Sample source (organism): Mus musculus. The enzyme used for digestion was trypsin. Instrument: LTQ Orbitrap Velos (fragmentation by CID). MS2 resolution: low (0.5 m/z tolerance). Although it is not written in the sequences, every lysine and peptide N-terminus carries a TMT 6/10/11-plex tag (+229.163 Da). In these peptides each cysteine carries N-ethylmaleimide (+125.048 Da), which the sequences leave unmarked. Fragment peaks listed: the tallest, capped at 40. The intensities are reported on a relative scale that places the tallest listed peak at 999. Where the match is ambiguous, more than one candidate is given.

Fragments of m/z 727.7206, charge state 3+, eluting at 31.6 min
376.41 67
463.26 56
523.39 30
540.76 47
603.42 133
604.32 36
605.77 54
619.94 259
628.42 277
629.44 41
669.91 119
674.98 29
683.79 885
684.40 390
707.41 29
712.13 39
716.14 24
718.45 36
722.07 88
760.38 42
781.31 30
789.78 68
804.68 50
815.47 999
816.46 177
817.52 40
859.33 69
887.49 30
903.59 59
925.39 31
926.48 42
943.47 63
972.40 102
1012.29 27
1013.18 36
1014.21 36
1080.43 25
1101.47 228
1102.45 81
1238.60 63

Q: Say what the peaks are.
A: 376.41 -> y1 +K, 603.42 -> y3 +NI, 718.45 -> y4 +D, 815.47 -> y5 +P, 943.47 -> y6 +Q, 1080.43 -> y7 +H, 760.38 -> b4, 859.33 -> b5 +V, 972.40 -> b6 +L, 1101.47 -> b7 +E, 1238.60 -> b8 +H, 619.94 -> b8++, 683.79 -> b9++ +Q, 789.78 -> b11++ +PD, 903.59 -> b13++ +NI, 926.48 -> y6-NH3, 722.07 -> parent-H2O+++, 816.46 -> y5 13C, 1102.45 -> b7 13C

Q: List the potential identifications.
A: SCSQVLEHQPDNIK
Confidence in the match: 99%

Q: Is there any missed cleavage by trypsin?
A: Zero missed sites.

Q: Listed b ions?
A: b4, b5, b6, b7, b8, b9, b11 and b13.

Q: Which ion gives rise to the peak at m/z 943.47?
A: At m/z 943.47 the ion is y6, which denotes the last 6 residues (QPDNIK), charge 1+.